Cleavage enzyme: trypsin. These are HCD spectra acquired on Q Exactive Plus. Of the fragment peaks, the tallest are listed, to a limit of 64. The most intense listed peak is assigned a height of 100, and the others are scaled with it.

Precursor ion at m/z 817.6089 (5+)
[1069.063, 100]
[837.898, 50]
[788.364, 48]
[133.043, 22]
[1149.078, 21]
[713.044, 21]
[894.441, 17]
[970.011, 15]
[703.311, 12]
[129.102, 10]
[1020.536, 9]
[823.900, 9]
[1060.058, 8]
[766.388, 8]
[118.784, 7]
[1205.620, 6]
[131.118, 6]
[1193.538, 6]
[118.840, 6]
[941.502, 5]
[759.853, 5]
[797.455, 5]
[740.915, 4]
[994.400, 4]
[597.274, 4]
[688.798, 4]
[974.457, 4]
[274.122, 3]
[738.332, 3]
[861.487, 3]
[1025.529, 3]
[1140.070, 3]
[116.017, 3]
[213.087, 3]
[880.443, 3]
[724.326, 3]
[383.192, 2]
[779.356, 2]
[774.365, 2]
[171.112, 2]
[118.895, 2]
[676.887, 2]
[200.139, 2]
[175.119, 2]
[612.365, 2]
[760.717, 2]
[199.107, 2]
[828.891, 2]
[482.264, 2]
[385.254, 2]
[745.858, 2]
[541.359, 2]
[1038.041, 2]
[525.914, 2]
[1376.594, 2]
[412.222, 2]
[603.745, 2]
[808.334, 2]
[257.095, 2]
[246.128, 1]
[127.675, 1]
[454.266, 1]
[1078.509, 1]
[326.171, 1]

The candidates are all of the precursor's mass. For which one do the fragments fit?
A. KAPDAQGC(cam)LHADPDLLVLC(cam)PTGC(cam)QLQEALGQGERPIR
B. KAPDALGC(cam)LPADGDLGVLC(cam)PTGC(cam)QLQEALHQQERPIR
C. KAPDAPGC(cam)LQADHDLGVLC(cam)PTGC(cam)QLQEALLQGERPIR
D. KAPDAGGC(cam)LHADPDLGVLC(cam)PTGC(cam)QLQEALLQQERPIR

D, which is KAPDAGGC(cam)LHADPDLGVLC(cam)PTGC(cam)QLQEALLQQERPIR. Matching b and y ions: 6 for A, 6 for B, 5 for C and 28 for D.

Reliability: 99%
Fragment assignments:
133.043: imm C(cam)
171.112: LG internal
175.119: y1
199.107: PT internal
200.139: b2
213.087: PD internal
246.128: C(cam)L-CO internal
274.122: C(cam)L internal
326.171: PDL internal
383.192: PDLG internal
385.254: y3
412.222: b4
482.264: PDLGV internal
525.914: b16+++
541.359: y4
597.274: b12++
612.365: y10++
676.887: y11++
703.311: b14++
713.044: y18+++
740.915: y12++
759.853: b15++
766.388: y19+++
779.356: b16-H2O++
788.364: b16++
797.455: y13++
828.891: b17-H2O++
837.898: b17++
861.487: y14++
894.441: b18++
941.502: y15++
970.011: y16++
974.457: b19++
1020.536: y17++
1060.058: y18-H2O++
1069.063: y18++
1078.509: b11
1140.070: y19-H2O++
1149.078: y19++
1193.538: b12
1205.620: y20++